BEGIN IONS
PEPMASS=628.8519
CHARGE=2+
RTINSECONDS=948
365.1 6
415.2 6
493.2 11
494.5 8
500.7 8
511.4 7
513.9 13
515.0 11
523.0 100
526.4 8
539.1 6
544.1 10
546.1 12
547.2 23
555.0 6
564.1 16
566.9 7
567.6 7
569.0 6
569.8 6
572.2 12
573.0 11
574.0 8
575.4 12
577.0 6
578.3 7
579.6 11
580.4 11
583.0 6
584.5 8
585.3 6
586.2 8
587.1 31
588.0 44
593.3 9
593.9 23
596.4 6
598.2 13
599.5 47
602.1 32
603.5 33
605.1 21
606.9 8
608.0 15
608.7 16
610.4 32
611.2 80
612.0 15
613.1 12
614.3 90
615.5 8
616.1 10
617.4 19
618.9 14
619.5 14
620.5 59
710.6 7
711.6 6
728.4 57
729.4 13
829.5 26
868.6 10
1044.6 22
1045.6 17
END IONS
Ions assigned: 728.4 y7; 829.5 y8 +T; 1044.6 y11 +GGT; 523.0 y11^2; 868.6 b9; 511.4 b6-H2O; 729.4 y7+i; 1045.6 y11+i
Match: LVGGTTPGK[Carbamidomethyl]GGQK
Confidence: 0.65
Other contenders: another sequence or form - 0.35
Measured neutral mass: 1255.689 Da

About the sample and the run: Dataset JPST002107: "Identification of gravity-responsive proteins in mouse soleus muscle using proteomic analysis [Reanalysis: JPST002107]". Species sampled: Mus musculus. Soleus muscle proteins, apparently split into soluble and insoluble fractions, tryptic digestion, LC-MS/MS data-dependent acquisition on LTQ Orbitrap Elite; Mascot search against UniProt, 1% FDR; label-free quantification in Progenesis. Conditions of this sample: strain: C57BL/6J; material: soleus muscle; treatment: hypergravity. For digestion, trypsin was used. The instrument was LTQ Orbitrap Elite. Fragment m/z values are accurate only to about 0.5.